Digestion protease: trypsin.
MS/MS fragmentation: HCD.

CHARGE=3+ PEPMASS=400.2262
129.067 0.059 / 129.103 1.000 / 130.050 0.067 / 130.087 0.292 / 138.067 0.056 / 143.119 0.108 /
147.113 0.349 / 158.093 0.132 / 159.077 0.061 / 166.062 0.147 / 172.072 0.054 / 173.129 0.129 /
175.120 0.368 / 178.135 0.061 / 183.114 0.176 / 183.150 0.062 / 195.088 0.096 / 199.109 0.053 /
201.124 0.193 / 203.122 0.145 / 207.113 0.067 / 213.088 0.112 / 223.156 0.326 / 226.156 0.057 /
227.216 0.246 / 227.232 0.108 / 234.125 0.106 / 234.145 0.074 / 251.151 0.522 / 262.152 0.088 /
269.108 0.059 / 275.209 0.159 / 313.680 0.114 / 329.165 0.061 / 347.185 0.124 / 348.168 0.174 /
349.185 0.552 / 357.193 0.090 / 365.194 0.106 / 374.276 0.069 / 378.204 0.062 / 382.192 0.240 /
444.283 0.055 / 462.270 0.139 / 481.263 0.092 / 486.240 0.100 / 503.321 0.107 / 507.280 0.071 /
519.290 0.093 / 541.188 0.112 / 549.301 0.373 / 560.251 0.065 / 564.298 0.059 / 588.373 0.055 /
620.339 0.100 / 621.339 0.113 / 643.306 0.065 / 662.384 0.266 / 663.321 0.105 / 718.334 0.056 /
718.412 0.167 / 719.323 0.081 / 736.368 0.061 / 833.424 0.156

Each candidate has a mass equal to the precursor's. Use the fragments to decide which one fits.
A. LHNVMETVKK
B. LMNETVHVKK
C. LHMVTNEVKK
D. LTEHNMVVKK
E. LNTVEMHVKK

The answer is C. Count of matched b and y ions: 5 for A, 3 for B, 8 for C, 3 for D and 3 for E.

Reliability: high, 99%
Explained peaks: {"y1-H2O": 129.103, "y1-NH3": 130.087, "y1": 147.113, "a2": 223.156, "b2": 251.151, "y2": 275.209, "y3": 374.276, "b3": 382.192, "b4": 481.263, "y4": 503.321, "b5-H2O": 564.298, "y6": 718.412}
Another precursor seems to contribute: QVHPDTGISSR, charge 3, m/z 399.54; its peaks: y1 175.120, y2 262.152, y3 349.185, b3 365.194, y4 462.270, y5 519.290, y6 620.339